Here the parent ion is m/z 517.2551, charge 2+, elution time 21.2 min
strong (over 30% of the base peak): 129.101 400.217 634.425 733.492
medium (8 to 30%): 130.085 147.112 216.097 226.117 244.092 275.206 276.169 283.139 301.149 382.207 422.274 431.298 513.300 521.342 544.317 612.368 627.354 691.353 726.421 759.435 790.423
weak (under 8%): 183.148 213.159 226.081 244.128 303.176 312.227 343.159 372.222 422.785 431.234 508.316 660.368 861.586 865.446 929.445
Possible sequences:
* NEVM(+15.99)LQQR 90%
Modifications: oxidation on M4
Chemical formula: C41H72N14O15S
Calculated mass: 1032.5022 Da
Mass error: -6.4 ppm
Explained intensity: 18%
Cleavages seen: 5 of 7
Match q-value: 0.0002
Protein match: Isopentenyl-diphosphate delta-isomerase (Fjoh_0269, A5FNB0)
Organism: Flavobacterium johnsoniae
Fragment assignments:
691.35: y5
726.42: y6-CH4SO
627.35: y5-CH4SO
790.42: y6
544.32: y4
244.09: b2
216.10: a2
431.23: y3
226.08: b2-H2O
343.16: b3
303.18: y2
Another precursor seems to contribute: GDKVIVFKK, charge 2, m/z 517.32; its peaks: y1 147.11, y2 275.21, b3 301.15, b4 400.22, y3 422.27, b5 513.30, y4 521.34, b6 612.37, y5 634.43, y6 733.49, b7 759.44, y7 861.59

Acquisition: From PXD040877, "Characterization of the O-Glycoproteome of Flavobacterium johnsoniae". The sample was taken from Flavobacterium johnsoniae UW101. Sample conditions: strain: UW101; material: soluble fraction; extract: SDS-PAGE gel bands, trypsin digest. The protein sample was treated with trypsin for digestion. The mass spectrometer used for acquisition was Orbitrap Fusion Lumos.